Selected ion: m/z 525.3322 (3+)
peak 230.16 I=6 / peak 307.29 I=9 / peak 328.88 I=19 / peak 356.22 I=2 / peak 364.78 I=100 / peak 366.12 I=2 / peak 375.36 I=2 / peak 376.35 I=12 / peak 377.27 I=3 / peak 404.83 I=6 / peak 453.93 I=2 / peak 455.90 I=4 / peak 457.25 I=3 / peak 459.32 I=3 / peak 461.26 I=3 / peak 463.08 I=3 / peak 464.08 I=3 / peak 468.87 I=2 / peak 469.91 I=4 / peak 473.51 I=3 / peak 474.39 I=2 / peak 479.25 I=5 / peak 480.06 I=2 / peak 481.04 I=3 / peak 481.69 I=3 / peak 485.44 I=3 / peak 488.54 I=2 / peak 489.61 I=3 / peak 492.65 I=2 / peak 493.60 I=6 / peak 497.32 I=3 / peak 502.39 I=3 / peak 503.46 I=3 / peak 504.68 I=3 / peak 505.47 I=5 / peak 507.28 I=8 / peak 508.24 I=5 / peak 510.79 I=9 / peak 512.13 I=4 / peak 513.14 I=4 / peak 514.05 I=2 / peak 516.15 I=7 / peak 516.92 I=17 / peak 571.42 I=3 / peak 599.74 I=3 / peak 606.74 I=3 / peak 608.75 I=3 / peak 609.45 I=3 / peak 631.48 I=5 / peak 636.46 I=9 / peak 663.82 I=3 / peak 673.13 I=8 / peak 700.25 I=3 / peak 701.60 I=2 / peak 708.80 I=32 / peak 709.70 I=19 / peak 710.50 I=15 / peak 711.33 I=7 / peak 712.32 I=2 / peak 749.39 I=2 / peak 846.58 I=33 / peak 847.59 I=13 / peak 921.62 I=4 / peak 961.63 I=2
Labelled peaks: 376.35: y1, 636.46: y3, 749.39: y4, 846.58: y5, 961.63: y6, 457.25: b3, 307.29: b4²⁺, 364.78: b5²⁺, 469.91: b7²⁺, 377.27: y1+i, 847.59: y5+i
Ranking:
1) (+229.16)-GGLRDPLIFK(+229.16): 99%
Molecular formula: C68[13C]8H126N16[15N]2O17
Error: -0.6 ppm
Protein's organism: Mus musculus
Precursor neutral mass: 1572.975 Da

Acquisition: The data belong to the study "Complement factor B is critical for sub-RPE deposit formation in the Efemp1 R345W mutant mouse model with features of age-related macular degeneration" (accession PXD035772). The specimen is from Mus musculus. The study tests whether alternative complement pathway factor B (Cfb) is needed for sub-RPE deposit formation in Efemp1 R345W knock-in mice, a model with features of age-related macular degeneration. Eye proteomes from aged mice of different genotypes were compared by TMT11 multiplexed quantitative proteomics. All runs are fractions of one pooled labelled sample. The proteins were cleaved with trypsin. MS2 spectra: CID, acquired on Orbitrap Fusion Lumos. Fragments were measured at unit resolution, so match them within 0.5 m/z.